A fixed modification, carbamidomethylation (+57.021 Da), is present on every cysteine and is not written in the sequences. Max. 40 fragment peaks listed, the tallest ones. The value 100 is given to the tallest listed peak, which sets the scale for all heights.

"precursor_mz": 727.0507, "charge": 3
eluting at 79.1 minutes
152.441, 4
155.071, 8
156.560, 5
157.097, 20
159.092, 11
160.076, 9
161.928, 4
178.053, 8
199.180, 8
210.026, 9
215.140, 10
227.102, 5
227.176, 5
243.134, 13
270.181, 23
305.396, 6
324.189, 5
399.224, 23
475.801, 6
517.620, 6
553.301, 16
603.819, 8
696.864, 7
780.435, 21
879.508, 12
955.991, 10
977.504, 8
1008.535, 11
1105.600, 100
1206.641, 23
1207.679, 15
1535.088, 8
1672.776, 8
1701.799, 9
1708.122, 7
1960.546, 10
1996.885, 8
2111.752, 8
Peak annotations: y7 = 780.435 | y8 = 879.508 | y9 = 1008.535 | y10 = 1105.600 | y10++ = 553.301 | y11 = 1206.641 | y11++ = 603.819 | y12++ = 696.864 | b1 = 157.097 | b2 = 270.181 | b3 = 399.224 | LT internal = 215.140 | PE internal = 227.102 | IE internal = 243.134 | Imm-W = 159.092
Proposed peptide: [Carbamyl]-LIELTSSWTPEVSSFRVGK
Match probability: 0.90
Modifications: carbamylation on the N-terminus; Chemical formula: C98H155N25O31; Calculated monoisotopic mass: 2178.1321 Da; Explained intensity: 63%; Source protein: Coilin (COIL, Q8RWK8); Protein positions: 430-448; Neutral mass: 2178.130 Da; Residues the ladder does not order: L4-S7, S13-K19

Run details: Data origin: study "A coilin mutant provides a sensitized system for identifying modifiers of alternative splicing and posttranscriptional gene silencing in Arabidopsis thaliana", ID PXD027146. In terms of species, the sample is from Arabidopsis thaliana. Sample details: strain: Col-0; material: seedlings; time: 2 weeks old. Digest: trypsin. Mass spectrometer Q Exactive, fragmentation HCD.